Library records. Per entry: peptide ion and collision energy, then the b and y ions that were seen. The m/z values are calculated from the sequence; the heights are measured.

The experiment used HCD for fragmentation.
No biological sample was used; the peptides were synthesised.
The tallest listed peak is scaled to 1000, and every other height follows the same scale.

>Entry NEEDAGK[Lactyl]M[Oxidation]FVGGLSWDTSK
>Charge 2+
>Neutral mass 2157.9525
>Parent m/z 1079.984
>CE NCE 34
147.113 <495> <y1>
234.145 <334> <y2>
244.093 <575> <b2>
335.193 <508> <y3>
450.219 <229> <y4>
636.299 <254> <y5>
723.331 <629> <y6>
893.436 <259> <y8>
950.458 <1000> <y9>
958.441 <210> <y17^2>
1049.526 <378> <y10>
1196.595 <263> <y11>

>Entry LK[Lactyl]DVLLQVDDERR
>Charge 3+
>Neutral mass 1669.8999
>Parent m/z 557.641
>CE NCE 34
166.114 <25> <y2^2>
175.119 <129> <y1>
230.635 <33> <y3^2>
288.148 <36> <y4^2>
314.207 <100> <b2>
331.220 <82> <y2>
345.662 <4> <y5^2>
395.196 <11> <y6^2>
429.234 <95> <b3>
459.225 <48> <y7^2>
460.263 <86> <y3>
515.767 <124> <y8^2>
528.303 <35> <b4>
548.816 <7> <b9^2>
572.309 <174> <y9^2>
575.290 <76> <y4>
621.844 <330> <y10^2>
641.387 <24> <b5>
670.851 <58> <b11^2>
679.357 <1000> <y11^2>
690.317 <25> <y5>
754.471 <6> <b6>
779.415 <544> <y12^2>
789.385 <23> <y6>
917.444 <27> <y7>
1030.528 <25> <y8>
1143.612 <9> <y9>

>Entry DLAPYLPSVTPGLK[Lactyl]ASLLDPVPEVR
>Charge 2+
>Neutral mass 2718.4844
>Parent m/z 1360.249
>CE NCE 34
175.119 <90> <y1>
229.118 <91> <b2>
274.187 <98> <y2>
300.155 <80> <b3>
397.208 <70> <b4>
500.283 <145> <y4>
560.271 <105> <b5>
673.356 <94> <b6>
696.404 <1000> <y6>
698.396 <134> <y12^2>
811.431 <73> <y7>
831.975 <24> <y15^2>
924.515 <28> <y8>
1024.075 <19> <y19^2>
1037.599 <26> <y9>
1124.631 <46> <y10>
1195.668 <67> <y11>
1395.784 <40> <y12>
1565.890 <30> <y14>
1662.943 <195> <y15>
1763.990 <65> <y16>

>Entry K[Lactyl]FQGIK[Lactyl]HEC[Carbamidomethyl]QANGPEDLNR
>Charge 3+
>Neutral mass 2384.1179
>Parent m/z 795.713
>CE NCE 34
175.119 <1000> <y1>
289.162 <200> <y2>
348.192 <505> <b2>
372.188 <160> <y6^2>
402.246 <673> <y3>
476.250 <486> <b3>
517.273 <347> <y4>
793.375 <657> <b12^2>
800.390 <824> <y7>
914.433 <799> <y8>
926.934 <152> <y15^2>
985.470 <491> <y9>
1113.528 <165> <y10>

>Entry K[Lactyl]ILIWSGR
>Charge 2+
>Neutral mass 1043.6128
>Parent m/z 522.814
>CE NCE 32
175.119 <85> <y1>
232.140 <32> <y2>
314.207 <311> <b2>
319.172 <95> <y3>
427.292 <194> <b3>
505.252 <356> <y4>
540.376 <15> <b4>
618.336 <302> <y5>
726.455 <2> <b5>
731.420 <1000> <y6>
813.487 <1> <b6>
844.504 <129> <y7>

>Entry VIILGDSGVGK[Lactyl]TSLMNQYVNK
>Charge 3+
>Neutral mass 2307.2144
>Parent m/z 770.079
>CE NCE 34
147.113 <1000> <y1>
213.160 <638> <b2>
261.156 <296> <y2>
326.177 <101> <y5^2>
326.244 <272> <b3>
360.224 <99> <y3>
523.287 <146> <y4>
765.389 <130> <y6>
896.429 <190> <y7>
1009.514 <120> <y8>
1096.546 <127> <y9>
1197.593 <155> <y10>
1454.731 <61> <y12>